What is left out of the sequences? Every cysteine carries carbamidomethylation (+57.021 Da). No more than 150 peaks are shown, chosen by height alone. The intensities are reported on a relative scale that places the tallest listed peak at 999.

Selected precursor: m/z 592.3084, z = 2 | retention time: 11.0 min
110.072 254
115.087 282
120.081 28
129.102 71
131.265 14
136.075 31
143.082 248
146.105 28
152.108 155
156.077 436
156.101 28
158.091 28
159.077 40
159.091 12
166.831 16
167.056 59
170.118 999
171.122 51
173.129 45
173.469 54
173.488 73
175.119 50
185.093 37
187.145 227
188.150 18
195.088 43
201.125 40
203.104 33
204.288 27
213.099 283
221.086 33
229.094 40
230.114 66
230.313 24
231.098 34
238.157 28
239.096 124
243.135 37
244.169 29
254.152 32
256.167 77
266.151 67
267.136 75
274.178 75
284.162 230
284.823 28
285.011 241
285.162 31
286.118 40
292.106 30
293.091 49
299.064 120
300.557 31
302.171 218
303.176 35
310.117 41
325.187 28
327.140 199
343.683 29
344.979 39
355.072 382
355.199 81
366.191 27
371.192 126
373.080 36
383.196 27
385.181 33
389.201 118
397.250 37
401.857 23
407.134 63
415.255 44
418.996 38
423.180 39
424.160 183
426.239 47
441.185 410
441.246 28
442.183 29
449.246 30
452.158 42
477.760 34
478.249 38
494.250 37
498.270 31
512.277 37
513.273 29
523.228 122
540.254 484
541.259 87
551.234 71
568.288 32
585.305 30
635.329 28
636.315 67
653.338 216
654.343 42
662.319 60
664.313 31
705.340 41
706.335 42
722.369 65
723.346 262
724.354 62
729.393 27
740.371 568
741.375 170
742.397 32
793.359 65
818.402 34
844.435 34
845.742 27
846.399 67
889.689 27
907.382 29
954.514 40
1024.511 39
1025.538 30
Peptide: AASK(hib)SIVNNGH (confidence 90%)
Molecular formula: C49H82N16O18
Error: +2.5 ppm
Intensity explained: 54%
Observed mass: 1182.602 Da
Order taken from the database: none
Annotation: immonium H at 110.072, a2 at 115.087, b2 at 143.082, y1 at 156.077, int. AS at 159.077, int. SI-CO at 173.129, y2-H2O at 195.088, int. SI at 201.125, y2 at 213.099, int. NN at 229.094, b3 at 230.114, int. SK(hib)-CO at 274.178, int. SK(hib)-H2O at 284.162, int. SK(hib)-H2O isotope at 285.162, int. NNG at 286.118, int. SK(hib) at 302.171, int. SK(hib) isotope at 303.176, y3-NH3 at 310.117, y3 at 327.140, int. SK(hib)S-H2O at 371.192, int. VNNG at 385.181, int. SK(hib)S at 389.201, int. K(hib)SI at 415.255, y4-NH3 at 424.160, b4-H2O at 426.239, y4 at 441.185, int. IVNN at 441.246, y8++ at 477.760, b5-H2O at 513.273, y5-NH3 at 523.228, y5 at 540.254, y5 isotope at 541.259, y6-NH3 at 636.315, y6 at 653.338, y6 isotope at 654.343, y7-NH3 at 723.346, y7-NH3 isotope at 724.354, y7 at 740.371, y7 isotope at 741.375, y9-NH3 at 1024.511

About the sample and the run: The sample under study is from Mus musculus. The proteins were cleaved with trypsin. Fragmentation was carried out by HCD, with Q Exactive Plus as the instrument.